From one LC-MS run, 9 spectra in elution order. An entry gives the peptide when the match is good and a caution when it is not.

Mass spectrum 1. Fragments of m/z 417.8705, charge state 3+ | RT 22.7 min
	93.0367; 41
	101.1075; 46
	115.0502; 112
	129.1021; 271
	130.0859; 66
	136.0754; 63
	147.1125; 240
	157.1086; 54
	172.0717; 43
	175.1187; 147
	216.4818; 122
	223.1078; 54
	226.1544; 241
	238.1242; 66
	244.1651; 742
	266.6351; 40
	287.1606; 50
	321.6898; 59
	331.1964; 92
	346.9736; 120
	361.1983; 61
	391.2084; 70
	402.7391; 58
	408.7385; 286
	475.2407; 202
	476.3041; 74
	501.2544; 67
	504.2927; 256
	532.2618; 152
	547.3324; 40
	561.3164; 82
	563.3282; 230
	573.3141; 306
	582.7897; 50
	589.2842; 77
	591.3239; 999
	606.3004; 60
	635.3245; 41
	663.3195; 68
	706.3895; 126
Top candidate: NVSCKNCSIQR (60%); else TDETMGTLGTPK selected as M+1 (15%); else anything else (25%)
Observed mass: 1250.590 Da
Peak labels (first sequence): 101.1075 K immonium; 157.1086 y_1-H2O+; 175.1187 y_1+; 266.6351 b_5++; 532.2618 b_5+; 589.2842 y_5-NH3+; 606.3004 y_5+

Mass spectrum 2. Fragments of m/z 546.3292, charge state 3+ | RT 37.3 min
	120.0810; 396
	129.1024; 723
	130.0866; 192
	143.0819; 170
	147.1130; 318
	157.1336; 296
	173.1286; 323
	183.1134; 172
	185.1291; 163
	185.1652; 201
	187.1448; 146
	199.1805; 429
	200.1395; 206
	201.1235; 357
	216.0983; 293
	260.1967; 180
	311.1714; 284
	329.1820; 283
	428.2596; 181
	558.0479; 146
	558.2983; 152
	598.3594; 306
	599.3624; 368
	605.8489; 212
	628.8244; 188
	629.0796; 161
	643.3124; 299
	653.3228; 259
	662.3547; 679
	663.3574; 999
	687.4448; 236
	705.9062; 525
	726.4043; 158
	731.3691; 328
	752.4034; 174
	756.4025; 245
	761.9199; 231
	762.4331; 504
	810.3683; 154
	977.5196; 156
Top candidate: IITVSVKEDVHLRK (60%); else anything else (40%)
Observed mass: 1635.966 Da
Peak labels: 129.1024 y_1-H2O+; 130.0866 y_1-NH3+; 147.1130 y_1+; 199.1805 a_2+; 200.1395 y_3-NH3++; 605.8489 y_10++; 705.9062 y_12++

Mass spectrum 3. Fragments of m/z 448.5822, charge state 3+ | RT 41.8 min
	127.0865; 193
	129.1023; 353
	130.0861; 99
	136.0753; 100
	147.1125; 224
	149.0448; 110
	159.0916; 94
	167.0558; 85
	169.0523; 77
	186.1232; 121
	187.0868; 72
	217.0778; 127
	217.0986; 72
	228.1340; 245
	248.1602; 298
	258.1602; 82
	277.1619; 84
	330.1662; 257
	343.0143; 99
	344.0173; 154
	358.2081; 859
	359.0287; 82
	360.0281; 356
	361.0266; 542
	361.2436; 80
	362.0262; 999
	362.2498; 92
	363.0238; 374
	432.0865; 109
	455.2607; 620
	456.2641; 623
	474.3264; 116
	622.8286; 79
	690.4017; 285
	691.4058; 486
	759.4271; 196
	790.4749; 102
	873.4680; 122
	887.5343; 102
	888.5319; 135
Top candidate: VWGKNPTDSVLK (90%)
Intensity explained: 13% | Bonds covered: 4 of 11 | From protein: Serine/threonine-protein kinase Nek1 (Nek1, P51954) | Residues: 754-765 | Observed mass: 1342.725 Da | Residues the ladder does not order: W2-K4, P6-L11
Peak labels: 129.1023 y_1-H2O+; 130.0861 y_1-NH3+; 147.1125 y_1+; 159.0916 W immonium; 258.1602 a_2+; 622.8286 y_11++; 759.4271 y_7+; 873.4680 y_8+

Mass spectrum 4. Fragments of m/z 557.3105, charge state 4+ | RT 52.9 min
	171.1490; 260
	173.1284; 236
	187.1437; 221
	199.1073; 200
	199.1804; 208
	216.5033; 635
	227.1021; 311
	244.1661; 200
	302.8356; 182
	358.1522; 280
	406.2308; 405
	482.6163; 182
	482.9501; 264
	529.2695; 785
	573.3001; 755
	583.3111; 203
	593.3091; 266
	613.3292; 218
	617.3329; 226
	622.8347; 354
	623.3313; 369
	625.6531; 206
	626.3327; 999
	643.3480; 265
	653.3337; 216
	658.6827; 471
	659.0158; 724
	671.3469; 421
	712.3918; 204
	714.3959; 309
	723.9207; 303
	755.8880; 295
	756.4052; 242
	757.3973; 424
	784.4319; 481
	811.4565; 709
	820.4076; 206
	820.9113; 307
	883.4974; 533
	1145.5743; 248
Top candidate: IRAENSLVVVGGADDNLRISK (90%)
Intensity explained: 24% | Bonds covered: 5 of 20 | From protein: KAT8 regulatory NSL complex subunit 3 (Kansl3, A2RSY1) | Residues: 423-443 | Observed mass: 2225.213 Da | Residues the ladder does not order: I1-S6, G11-K21
Peak labels: 573.3001 y_11++; 622.8347 y_12++; 623.3313 y_12++ isotope; 643.3480 a_6+; 653.3337 b_6-H2O+; 671.3469 b_6+; 784.4319 b_7+; 883.4974 b_8+

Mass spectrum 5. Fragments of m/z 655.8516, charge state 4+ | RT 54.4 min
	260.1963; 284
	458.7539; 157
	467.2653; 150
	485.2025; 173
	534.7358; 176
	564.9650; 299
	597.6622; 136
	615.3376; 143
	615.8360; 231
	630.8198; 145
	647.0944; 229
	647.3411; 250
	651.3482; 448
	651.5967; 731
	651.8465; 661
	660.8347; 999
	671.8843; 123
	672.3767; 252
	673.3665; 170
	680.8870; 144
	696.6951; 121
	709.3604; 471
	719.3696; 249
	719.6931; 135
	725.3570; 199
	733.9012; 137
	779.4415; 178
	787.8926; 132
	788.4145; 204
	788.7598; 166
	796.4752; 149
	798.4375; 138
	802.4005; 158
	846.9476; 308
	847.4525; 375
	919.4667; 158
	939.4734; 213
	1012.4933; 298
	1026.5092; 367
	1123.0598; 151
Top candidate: QELGRVIHLSNLPHSGYSDSAVLK (90%)
Intensity explained: 44% | Bonds covered: 6 of 23 | Observed mass: 2619.377 Da | Residues the ladder does not order: Q1-H8, S10-L12, P13-H14, G16-V22, L23-K24
Peak labels: 260.1963 y_2+; 458.7539 b_8-NH3++; 467.2653 b_8++; 615.3376 y_6-NH3+; 615.8360 b_11-NH3++; 630.8198 y_12++; 651.3482 prec-H2O++++; 651.5967 prec-NH3++++; 651.8465 prec-NH3++++ isotope; 671.8843 b_12-H2O++; 672.3767 b_12-NH3++; 680.8870 b_12++; 779.4415 b_7-NH3+; 787.8926 y_15++; 939.4734 y_9+; 1026.5092 y_10+; 1123.0598 b_21-NH3++

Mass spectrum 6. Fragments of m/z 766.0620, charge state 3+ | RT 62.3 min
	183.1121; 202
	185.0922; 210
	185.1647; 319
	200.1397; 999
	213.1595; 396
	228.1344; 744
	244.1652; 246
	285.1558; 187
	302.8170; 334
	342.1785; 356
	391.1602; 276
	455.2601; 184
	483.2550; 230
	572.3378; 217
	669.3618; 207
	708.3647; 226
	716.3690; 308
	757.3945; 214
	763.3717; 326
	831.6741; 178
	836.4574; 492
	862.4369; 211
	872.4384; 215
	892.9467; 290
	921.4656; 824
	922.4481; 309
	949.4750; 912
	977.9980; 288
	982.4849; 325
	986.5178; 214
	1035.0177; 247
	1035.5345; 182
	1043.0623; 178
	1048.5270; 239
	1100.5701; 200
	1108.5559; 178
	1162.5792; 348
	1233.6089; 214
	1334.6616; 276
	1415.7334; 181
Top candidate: NINLGPTGNPHAKPTDFDFLK (90%)
Intensity explained: 40% | Bonds covered: 7 of 20 | From protein: Serine/threonine-protein kinase Sgk3 (Sgk3, Q9ERE3) | Residues: 146-166 | Observed mass: 2295.164 Da | Residues the ladder does not order: N1-I2, P6-N9, P10-K13, P14-D16, F17-K21
Peak labels: 200.1397 a_2+; 228.1344 b_2+; 285.1558 int. NLG; 342.1785 b_3+; 455.2601 b_4+; 669.3618 y_5+; 708.3647 y_12++; 892.9467 y_16++; 921.4656 y_17++; 977.9980 y_18++; 982.4849 y_8+; 1035.0177 y_19++; 1415.7334 y_12+

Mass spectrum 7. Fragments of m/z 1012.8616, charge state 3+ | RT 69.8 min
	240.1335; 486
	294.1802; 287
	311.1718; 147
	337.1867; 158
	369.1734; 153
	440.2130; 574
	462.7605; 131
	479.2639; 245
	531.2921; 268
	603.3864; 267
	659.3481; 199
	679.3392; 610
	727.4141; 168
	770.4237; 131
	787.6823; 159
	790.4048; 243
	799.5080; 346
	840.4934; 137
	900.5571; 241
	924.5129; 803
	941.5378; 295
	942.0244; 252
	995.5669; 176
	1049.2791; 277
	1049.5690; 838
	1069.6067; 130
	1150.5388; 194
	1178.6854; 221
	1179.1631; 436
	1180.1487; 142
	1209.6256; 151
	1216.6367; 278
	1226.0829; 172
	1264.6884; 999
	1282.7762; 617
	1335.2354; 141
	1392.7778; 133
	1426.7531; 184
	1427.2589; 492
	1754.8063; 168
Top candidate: SQRVTSPSSGYSSQSNTPTALTPVPVFLK (60%); else anything else (40%)
Observed mass: 3035.563 Da
Peak labels: 603.3864 y_5+; 659.3481 b_6+; 799.5080 y_7+; 900.5571 y_8+; 1150.5388 b_11+; 1282.7762 y_12+; 1754.8063 b_17+

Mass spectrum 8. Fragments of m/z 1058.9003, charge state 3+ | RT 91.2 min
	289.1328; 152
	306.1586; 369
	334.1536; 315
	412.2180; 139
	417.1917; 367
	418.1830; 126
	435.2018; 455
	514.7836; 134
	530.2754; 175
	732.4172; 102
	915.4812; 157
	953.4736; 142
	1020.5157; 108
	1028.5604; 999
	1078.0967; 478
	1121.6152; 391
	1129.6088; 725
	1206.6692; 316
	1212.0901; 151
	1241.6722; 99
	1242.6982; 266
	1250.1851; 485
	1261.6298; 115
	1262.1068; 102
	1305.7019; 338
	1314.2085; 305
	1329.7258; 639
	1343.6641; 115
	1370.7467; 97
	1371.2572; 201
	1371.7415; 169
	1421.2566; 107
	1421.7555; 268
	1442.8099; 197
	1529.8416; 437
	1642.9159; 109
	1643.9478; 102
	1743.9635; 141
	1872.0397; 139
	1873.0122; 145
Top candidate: WFTIQSGLSPSVQTLSLSITPAQTAAWRK (99%)
Intensity explained: 87% | Bonds covered: 17 of 28 | From protein: Tectonin beta-propeller repeat-containing protein 1 (Tecpr1, Q80VP0) | Residues: 557-585 | Observed mass: 3173.679 Da | Residues the ladder does not order: W1-F2, G7-L8, P10-V12, P21-Q23, T24-K29
Peak labels: 306.1586 a_2+; 334.1536 b_2+; 412.2180 int. PSVQ; 417.1917 b_3-H2O+; 435.2018 b_3+; 514.7836 y_9++; 530.2754 b_4-H2O+; 732.4172 y_6+; 915.4812 b_8-H2O+; 1020.5157 b_9+; 1028.5604 y_9+; 1078.0967 y_20++; 1121.6152 y_21++; 1129.6088 y_10+; 1206.6692 y_23++; 1241.6722 y_24-NH3++; 1242.6982 y_11+; 1250.1851 y_24++; 1305.7019 y_25-NH3++; 1314.2085 y_25++; 1329.7258 y_12+; 1370.7467 y_26++; 1371.2572 y_26++ isotope; 1421.2566 y_27++; 1421.7555 y_27++ isotope; 1442.8099 y_13+; 1529.8416 y_14+; 1642.9159 y_15+; 1743.9635 y_16+; 1872.0397 y_17+

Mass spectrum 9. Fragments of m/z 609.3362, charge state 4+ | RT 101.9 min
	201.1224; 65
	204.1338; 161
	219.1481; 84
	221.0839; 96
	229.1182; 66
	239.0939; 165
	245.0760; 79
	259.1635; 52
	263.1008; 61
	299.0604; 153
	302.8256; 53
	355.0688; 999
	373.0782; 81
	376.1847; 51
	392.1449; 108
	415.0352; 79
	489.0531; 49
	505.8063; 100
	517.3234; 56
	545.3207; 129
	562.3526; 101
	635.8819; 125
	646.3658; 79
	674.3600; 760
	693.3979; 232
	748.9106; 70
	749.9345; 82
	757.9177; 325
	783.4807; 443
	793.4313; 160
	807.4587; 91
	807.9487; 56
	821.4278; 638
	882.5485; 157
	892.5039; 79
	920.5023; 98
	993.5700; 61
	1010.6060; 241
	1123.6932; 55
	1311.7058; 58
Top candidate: ARGFLEFVEDFIQVPRNLVGK (99%)
Intensity explained: 70% | Bonds covered: 11 of 20 | From protein: RNA-binding protein FXR1 (Fxr1, Q61584) | Residues: 275-295 | Observed mass: 2433.316 Da | Residues the ladder does not order: A1-L5, P15-V19, G20-K21
Peak labels: 201.1224 int. VE-CO; 204.1338 y_2+; 229.1182 int. VE; 245.0760 int. ED; 263.1008 int. DF; 376.1847 int. EFV; 392.1449 int. EDF; 505.8063 y_9++; 517.3234 a_5+; 545.3207 b_5+; 562.3526 y_10++; 635.8819 y_11++; 646.3658 a_6+; 674.3600 b_6+; 693.3979 y_12++; 748.9106 y_13-H2O++; 757.9177 y_13++; 783.4807 y_7+; 793.4313 a_7+; 807.4587 y_14++; 821.4278 b_7+; 882.5485 y_8+; 892.5039 a_8+; 920.5023 b_8+; 993.5700 y_9-NH3+; 1010.6060 y_9+; 1123.6932 y_10+

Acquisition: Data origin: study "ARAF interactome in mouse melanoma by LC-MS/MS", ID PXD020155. The sample analysed here came from Mus musculus. The digestion used trypsin. Mass spectrometer: Q Exactive HF-X. Fragmentation method: HCD.